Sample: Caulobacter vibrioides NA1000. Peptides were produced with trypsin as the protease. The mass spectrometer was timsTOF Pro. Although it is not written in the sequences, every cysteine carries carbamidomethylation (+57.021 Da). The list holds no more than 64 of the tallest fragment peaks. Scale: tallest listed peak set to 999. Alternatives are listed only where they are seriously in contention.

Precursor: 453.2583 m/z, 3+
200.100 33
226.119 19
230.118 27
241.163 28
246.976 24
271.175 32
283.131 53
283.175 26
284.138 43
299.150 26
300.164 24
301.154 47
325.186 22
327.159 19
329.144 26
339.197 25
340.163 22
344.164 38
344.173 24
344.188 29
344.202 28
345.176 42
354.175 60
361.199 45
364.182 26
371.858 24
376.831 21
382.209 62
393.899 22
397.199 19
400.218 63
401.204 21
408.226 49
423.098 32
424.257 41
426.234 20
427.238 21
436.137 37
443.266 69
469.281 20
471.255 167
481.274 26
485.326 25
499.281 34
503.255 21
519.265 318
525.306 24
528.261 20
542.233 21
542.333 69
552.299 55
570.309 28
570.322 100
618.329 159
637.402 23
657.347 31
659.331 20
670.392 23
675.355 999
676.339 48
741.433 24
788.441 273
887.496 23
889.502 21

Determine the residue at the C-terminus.
Arginine, i.e. R.

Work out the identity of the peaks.
361.199 = y2 +WR, 519.265 = y4 +SA, 618.329 = y5 +V, 675.355 = y6 +G, 788.441 = y7 +I, 887.496 = y8 +V, 200.100 = b3 +AGA, 301.154 = b4 +T, 471.255 = b6 +AV, 570.322 = b7 +V, 344.173 = y2-17, 657.347 = y6-18, 354.175 = b5-18

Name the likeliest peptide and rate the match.
AGATAVVIGVSAWR (almost certain, 99%)

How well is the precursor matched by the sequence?
Taking 453.2577 as the calculated m/z, the error equals +1.2 ppm.

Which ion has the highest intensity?
m/z 675.355 is y6: the last 6 residues (GVSAWR), charge 1+.